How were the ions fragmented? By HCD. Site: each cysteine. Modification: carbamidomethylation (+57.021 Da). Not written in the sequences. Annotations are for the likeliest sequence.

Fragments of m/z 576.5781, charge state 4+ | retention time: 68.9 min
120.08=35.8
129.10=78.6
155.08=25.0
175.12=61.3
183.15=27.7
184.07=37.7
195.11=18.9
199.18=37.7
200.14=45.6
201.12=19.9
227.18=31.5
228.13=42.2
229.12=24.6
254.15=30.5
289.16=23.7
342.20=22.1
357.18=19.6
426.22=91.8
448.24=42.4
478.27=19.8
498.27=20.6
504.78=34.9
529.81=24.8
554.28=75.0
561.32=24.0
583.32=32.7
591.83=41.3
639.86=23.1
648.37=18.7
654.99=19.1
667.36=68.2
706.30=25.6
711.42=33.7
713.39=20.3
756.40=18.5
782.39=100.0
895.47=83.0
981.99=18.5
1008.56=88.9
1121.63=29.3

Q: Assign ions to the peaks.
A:
* 175.12 = y1+
* 289.16 = y2+
* 426.22 = y3+
* 554.28 = y4+
* 667.36 = y5+
* 782.39 = y6+
* 895.47 = y7+
* 448.24 = y7++
* 1008.56 = y8+
* 504.78 = y8++
* 1121.63 = y9+
* 561.32 = y9++
* 195.11 = b2+
* 498.27 = b5+
* 713.39 = b7+
* 478.27 = b9++
* 591.83 = b11++
* 648.37 = b12++
* 583.32 = b11-NH3++
* 639.86 = b12-NH3++
* 155.08 = int(PG)
* 199.18 = int(LL-CO)
* 200.14 = int(NL-CO)
* 201.12 = int(LD-CO)
* 227.18 = int(LL)
* 228.13 = int(NL)
* 229.12 = int(LD)
* 254.15 = int(PGV)
* 342.20 = int(LLD)
* 357.18 = int(LEN)
* 120.08 = Imm-F

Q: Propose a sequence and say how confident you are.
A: PPGVFSKLENLLLLDLQHNR (99%)

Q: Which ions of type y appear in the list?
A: y1, y2, y3, y4, y5, y6, y7, y8 and y9.

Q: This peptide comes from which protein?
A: Prolargin (PRELP, P51888), residues 187 to 206.